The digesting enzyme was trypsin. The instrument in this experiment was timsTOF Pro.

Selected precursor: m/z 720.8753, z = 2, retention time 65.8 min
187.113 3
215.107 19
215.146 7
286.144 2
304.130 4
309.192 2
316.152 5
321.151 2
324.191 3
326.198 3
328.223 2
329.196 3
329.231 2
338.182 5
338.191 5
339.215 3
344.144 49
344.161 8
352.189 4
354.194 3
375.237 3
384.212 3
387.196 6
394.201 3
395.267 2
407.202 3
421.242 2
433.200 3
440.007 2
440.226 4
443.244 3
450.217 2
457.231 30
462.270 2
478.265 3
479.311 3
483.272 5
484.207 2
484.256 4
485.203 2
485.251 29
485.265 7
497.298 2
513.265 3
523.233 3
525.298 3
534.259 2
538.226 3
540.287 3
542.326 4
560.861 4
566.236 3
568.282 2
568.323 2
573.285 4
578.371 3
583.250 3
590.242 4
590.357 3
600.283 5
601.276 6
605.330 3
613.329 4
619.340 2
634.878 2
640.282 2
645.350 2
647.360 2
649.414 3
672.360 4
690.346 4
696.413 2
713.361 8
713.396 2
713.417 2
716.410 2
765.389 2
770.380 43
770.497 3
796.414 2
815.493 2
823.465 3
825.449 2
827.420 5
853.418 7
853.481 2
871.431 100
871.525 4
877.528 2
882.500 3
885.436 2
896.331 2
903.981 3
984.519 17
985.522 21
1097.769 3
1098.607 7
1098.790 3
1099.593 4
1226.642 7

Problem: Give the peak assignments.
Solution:
338.182: y2
485.251: y3
600.283: y4
713.361: y5
770.380: y6
871.431: y7
984.519: y8
1226.642: y10
215.107: b2
344.144: b3
457.231: b4
321.151: y2-NH3
583.250: y4-NH3
853.418: y7-H2O
484.256: y8-NH3²⁺
823.465: b8-H2O
316.152: a3
328.223: internal ILT
985.522: y8 13C

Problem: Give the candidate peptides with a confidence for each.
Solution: DVEILTGLDFYR
Conf.: fairly high, 95%
Alternatives: none in contention

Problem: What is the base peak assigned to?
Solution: The m/z 871.431 peak is y7, meaning the last 7 residues (TGLDFYR), charge 1+.

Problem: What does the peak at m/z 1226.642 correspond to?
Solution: The ion y10 gives the peak at m/z 1226.642; it corresponds to the last 10 residues (EILTGLDFYR), charge 1+.

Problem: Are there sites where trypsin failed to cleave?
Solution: Zero.

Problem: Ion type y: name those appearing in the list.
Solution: y2, y3, y4, y5, y6, y7, y8 and y10.